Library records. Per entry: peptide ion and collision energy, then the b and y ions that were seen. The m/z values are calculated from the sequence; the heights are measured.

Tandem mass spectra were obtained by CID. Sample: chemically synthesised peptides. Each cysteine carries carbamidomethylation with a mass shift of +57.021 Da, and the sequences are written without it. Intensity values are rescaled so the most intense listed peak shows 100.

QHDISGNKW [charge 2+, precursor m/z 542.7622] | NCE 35
205.097:37 <y1>
266.125:8 <b2>
333.192:14 <y2>
381.152:6 <b3>
440.717:36 <b8++>
447.235:6 <y3>
478.733:15 <y8++>
494.236:8 <b4>
504.257:32 <y4>
581.268:3 <b5>
591.289:100 <y5>
638.289:3 <b6>
704.373:37 <y6>
752.332:8 <b7>
819.400:69 <y7>
880.427:12 <b8>
956.458:1 <y8>

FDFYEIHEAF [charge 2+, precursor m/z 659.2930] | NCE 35
237.123:3 <y2>
263.103:29 <b2>
366.166:3 <y3>
410.171:25 <b3>
454.711:2 <y7++>
476.714:2 <b7++>
503.225:55 <y4>
528.245:38 <y8++>
541.235:12 <b8++>
573.234:16 <b4>
576.753:100 <b9++>
585.759:3 <y9++>
616.309:46 <y5>
702.277:30 <b5>
745.352:61 <y6>
815.361:30 <b6>
908.415:55 <y7>
952.420:12 <b7>
1055.483:67 <y8>
1081.463:10 <b8>
1152.500:86 <b9>
1170.510:6 <y9>

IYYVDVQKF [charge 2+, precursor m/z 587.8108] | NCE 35
277.155:34 <b2>
294.181:10 <y2>
422.240:4 <y3>
440.218:18 <b3>
449.737:4 <y7++>
505.271:11 <b8++>
521.308:7 <y4>
531.269:3 <y8++>
539.286:9 <b4>
636.335:24 <y5>
654.313:7 <b5>
735.404:27 <y6>
753.382:10 <b6>
881.440:25 <b7>
898.467:100 <y7>
1009.535:13 <b8>
1061.530:6 <y8>